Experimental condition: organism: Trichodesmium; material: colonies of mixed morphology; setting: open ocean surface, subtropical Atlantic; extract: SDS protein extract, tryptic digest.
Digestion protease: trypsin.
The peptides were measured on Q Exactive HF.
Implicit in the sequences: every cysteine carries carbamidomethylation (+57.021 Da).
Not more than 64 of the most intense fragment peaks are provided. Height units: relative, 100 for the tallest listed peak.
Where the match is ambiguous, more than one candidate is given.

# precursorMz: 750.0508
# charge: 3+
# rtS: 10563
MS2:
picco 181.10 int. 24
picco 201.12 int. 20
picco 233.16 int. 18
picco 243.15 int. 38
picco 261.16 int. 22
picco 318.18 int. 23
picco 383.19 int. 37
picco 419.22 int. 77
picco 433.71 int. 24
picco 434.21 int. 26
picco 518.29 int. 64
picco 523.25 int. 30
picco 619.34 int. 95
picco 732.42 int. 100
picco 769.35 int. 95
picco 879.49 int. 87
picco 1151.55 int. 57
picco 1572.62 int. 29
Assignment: VMPM[Oxidation]EQAAPLGDIFITVTGNK
P(correct): 0.55
Lower-ranked matches: VM[Oxidation]PMEQAAPLGDIFITVTGNK [0.30]
Observed mass: 2247.131 Da
Interpreted peaks for the first candidate:
261.16 y2 +NK
318.18 y3 +G
419.22 y4 +T
518.29 y5 +V
619.34 y6 +T
732.42 y7 +I
879.49 y8 +F
201.12 int(TV)
383.19 int(PLGD)